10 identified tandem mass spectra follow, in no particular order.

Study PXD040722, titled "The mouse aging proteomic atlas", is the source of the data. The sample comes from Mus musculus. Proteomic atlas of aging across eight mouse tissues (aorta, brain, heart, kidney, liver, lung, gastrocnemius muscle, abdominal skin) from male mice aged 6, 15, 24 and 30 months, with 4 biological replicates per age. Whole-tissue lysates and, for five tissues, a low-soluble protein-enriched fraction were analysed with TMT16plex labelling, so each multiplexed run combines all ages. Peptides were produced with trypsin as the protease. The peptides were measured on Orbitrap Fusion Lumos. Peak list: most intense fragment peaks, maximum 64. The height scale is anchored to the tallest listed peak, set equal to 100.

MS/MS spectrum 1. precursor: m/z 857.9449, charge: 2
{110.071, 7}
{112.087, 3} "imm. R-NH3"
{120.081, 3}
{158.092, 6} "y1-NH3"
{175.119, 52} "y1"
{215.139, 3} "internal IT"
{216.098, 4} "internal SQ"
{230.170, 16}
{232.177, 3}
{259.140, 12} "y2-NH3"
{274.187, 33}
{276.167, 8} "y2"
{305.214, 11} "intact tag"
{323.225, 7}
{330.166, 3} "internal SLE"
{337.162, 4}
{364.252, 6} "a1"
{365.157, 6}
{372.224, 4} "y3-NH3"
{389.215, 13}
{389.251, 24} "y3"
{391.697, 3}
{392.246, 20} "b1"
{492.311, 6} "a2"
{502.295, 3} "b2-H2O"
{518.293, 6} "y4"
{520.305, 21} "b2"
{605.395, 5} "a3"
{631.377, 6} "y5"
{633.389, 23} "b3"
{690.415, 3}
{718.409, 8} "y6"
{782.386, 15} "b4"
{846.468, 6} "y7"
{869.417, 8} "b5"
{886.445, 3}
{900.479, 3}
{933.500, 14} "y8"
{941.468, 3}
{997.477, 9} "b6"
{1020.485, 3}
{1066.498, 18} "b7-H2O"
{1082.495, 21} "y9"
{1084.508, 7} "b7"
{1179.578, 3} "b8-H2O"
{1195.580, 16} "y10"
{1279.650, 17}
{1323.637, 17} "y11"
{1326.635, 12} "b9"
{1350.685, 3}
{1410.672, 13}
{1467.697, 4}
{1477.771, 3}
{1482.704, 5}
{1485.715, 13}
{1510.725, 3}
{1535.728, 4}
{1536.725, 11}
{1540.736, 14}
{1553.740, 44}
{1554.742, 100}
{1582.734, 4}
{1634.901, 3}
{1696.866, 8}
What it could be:
* [+304.2071]-SQLC[+45.9877]SQSLEITR, probability 90%

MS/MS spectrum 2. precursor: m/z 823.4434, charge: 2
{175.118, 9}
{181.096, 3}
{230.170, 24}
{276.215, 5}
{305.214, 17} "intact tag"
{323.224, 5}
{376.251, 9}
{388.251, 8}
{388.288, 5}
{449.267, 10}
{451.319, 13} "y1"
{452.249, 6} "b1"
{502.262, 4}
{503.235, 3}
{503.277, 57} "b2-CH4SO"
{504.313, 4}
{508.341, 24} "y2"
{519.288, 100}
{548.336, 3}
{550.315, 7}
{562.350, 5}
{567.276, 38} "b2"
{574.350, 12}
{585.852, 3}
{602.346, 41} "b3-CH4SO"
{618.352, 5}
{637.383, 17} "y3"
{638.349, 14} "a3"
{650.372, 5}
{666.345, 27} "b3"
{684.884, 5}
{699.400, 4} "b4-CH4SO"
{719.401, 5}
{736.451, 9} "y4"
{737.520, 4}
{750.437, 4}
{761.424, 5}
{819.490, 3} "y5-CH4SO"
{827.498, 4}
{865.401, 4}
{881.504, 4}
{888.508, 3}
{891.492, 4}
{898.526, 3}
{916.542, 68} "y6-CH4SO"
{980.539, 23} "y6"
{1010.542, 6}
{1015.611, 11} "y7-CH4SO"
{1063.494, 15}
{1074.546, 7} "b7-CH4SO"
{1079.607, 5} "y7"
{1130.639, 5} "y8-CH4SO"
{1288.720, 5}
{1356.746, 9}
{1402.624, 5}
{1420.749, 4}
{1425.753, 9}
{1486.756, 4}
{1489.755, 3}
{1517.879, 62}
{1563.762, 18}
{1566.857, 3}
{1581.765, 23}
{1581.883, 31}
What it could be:
* [TMTpro]-M[Oxidation]DVPM[Oxidation]VEGK[TMTpro], probability 99%
Formula: C58[13C]14H122N12[15N]4O22S2

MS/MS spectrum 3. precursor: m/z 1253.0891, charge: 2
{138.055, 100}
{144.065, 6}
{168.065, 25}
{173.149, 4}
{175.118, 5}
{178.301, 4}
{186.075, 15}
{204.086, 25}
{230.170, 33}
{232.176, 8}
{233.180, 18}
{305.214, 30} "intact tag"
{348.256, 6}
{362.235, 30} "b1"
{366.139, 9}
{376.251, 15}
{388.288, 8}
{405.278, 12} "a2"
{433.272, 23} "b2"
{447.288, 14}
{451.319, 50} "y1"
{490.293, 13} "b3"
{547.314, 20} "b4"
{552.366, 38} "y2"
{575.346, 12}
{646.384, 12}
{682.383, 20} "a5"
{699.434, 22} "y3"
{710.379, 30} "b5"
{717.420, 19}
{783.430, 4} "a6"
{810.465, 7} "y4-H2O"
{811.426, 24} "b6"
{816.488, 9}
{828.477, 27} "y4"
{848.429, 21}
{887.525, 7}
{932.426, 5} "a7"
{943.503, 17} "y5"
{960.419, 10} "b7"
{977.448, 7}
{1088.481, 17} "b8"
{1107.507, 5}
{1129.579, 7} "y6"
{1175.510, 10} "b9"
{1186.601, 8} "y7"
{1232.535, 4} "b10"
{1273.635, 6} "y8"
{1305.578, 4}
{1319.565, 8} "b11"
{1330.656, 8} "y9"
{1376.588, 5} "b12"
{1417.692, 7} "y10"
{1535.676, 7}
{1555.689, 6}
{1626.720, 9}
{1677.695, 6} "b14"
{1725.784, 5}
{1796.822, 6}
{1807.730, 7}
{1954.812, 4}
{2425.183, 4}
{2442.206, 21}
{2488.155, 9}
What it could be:
* [+304.2071]-GAGGYTC[+45.9877]QSGSGWDEFTK[+304.2071], probability 90%

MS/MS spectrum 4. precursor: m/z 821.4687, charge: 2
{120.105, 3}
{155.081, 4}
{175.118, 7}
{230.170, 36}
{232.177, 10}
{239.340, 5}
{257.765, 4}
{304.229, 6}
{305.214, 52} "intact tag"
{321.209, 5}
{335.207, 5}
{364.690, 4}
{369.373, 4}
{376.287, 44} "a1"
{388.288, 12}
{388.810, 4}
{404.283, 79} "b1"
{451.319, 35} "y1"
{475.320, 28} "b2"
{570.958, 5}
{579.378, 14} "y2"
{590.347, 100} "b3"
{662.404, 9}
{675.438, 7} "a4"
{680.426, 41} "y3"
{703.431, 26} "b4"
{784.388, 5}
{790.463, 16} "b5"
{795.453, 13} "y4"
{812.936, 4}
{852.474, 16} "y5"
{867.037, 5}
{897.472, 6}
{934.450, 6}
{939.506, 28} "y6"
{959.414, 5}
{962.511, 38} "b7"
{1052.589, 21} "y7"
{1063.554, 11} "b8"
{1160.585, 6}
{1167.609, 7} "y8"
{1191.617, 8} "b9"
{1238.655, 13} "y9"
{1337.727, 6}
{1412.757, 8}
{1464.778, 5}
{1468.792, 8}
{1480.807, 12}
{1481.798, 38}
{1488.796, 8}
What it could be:
* [TMTpro]-VADISGDTQK[TMTpro], probability 99%
Formula: C58[13C]14H122N14[15N]4O24

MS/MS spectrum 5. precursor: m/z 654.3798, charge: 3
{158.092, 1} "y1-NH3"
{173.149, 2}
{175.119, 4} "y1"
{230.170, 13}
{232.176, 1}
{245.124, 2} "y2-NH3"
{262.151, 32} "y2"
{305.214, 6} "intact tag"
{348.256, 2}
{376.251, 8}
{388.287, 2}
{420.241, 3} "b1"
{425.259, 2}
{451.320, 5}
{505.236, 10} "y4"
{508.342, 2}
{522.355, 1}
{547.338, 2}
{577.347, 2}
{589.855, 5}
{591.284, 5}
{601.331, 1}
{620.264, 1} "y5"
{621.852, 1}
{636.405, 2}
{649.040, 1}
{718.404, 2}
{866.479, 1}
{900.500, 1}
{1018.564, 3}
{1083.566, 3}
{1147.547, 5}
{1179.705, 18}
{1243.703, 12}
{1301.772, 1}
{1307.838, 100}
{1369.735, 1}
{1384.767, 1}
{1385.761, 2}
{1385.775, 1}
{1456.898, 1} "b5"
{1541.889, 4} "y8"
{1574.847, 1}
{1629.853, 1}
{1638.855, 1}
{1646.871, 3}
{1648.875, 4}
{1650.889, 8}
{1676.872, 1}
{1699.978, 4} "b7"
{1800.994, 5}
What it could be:
* [TMTpro]-DGK[TMTpro]K[TMTpro]DQDSR, probability 99%
Formula: C64[13C]21H144N18[15N]6O27

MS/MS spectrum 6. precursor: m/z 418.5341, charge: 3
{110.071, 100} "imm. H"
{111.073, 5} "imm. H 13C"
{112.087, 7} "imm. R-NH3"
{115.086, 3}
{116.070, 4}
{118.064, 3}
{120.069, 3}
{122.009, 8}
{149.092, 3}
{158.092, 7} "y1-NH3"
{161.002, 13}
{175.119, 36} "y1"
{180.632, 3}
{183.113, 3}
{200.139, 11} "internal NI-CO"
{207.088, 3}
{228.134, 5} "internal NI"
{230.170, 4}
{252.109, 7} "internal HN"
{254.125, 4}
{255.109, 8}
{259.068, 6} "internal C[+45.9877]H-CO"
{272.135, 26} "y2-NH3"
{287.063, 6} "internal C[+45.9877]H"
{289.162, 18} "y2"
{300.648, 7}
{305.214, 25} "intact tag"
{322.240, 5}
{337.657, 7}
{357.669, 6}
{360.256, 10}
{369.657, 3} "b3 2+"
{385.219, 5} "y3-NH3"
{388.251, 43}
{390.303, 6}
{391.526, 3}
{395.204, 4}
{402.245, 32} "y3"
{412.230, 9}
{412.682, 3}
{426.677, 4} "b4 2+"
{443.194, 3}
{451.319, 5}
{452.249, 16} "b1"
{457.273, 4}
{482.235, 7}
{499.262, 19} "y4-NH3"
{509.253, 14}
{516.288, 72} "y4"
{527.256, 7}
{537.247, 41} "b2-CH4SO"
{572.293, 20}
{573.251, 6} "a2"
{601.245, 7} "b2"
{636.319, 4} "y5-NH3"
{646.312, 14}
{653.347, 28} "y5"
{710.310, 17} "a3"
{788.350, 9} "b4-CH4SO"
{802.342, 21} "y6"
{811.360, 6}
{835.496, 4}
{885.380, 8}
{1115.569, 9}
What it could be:
* [+304.2071]-M[+15.9949]C[+45.9877]HNINR, probability 90%

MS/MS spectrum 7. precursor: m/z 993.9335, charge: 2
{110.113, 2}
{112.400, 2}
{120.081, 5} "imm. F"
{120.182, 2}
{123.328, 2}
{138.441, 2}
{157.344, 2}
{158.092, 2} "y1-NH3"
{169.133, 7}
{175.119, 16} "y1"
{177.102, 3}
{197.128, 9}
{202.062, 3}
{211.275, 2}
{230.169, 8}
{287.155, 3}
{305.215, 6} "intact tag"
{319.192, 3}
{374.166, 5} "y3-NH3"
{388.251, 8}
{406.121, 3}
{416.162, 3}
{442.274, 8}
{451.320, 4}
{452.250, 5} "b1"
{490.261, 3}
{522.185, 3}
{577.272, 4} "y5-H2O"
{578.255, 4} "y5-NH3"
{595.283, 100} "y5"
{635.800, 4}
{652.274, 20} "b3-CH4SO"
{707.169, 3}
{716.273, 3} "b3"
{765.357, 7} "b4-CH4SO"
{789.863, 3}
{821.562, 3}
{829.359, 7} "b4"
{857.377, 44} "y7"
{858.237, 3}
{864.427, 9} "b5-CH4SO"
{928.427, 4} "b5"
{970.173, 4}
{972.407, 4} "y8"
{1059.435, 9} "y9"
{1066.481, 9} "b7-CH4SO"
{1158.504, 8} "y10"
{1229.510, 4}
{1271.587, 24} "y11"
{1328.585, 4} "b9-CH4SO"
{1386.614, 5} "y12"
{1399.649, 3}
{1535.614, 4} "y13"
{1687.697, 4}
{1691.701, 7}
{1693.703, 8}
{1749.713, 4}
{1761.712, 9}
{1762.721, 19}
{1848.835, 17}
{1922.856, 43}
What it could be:
* [+304.2071]-M[+15.9949]C[+45.9877]DLVSDFDGFSER, probability 90%

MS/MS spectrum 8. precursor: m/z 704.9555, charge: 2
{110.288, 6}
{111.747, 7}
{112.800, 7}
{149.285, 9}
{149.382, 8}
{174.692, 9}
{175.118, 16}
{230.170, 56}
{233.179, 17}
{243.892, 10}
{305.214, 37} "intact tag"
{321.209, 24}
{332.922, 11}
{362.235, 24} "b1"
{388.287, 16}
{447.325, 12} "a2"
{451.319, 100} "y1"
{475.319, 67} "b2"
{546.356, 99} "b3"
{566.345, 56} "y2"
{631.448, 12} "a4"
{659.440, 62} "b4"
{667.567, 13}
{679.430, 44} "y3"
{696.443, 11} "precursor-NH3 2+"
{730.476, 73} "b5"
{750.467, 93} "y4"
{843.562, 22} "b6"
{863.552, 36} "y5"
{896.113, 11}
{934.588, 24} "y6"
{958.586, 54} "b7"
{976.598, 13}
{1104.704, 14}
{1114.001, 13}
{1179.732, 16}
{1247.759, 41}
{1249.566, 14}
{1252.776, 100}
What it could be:
* [TMTpro]-GLAIALDK[TMTpro], probability 99%
Formula: C52[13C]14H115N11[15N]4O17

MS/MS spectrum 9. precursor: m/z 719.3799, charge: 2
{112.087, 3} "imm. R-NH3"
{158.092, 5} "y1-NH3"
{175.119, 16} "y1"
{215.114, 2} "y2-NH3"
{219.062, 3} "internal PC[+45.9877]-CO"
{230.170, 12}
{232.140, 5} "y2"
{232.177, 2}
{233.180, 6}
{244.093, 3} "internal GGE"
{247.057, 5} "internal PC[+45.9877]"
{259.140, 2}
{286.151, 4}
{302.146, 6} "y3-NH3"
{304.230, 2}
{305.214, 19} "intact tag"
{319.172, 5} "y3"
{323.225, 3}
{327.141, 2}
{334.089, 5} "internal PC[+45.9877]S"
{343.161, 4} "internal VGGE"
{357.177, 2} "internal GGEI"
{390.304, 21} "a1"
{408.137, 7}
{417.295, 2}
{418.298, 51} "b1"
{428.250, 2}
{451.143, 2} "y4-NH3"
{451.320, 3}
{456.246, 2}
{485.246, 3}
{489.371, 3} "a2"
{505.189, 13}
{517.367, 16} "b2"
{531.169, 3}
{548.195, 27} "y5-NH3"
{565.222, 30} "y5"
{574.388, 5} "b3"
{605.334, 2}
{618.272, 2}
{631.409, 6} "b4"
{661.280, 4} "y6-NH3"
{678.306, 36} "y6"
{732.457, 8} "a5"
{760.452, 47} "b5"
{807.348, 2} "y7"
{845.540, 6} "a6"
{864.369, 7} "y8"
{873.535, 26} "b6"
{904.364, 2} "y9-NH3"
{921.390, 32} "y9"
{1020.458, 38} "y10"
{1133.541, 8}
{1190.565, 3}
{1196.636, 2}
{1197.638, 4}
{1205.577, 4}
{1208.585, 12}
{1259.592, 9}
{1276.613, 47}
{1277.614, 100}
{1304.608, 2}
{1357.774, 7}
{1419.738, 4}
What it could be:
* [+304.2071]-LVGGEIPC[+45.9877]SGR, probability 90%

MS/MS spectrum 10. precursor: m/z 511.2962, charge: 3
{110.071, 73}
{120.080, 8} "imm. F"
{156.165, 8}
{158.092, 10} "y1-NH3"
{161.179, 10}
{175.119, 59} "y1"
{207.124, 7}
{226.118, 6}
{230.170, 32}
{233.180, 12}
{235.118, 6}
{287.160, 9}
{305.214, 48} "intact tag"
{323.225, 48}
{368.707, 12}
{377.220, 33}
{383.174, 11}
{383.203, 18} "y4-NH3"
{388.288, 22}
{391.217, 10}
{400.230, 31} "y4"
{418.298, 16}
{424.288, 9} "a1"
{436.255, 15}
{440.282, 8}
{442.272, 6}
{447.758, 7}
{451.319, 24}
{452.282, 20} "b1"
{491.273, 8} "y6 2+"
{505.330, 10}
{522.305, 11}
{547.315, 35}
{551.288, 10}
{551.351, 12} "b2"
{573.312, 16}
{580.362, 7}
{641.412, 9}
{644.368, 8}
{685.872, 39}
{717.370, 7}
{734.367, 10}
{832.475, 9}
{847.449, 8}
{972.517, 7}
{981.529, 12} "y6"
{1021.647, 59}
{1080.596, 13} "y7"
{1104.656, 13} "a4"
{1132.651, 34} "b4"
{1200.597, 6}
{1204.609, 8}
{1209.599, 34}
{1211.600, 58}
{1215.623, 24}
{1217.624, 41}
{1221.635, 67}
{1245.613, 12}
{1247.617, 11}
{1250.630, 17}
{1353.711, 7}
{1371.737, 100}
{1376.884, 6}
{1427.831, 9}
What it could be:
* [+304.2071]-FVC[+45.9877]K[+304.2071]PGAR, probability 90%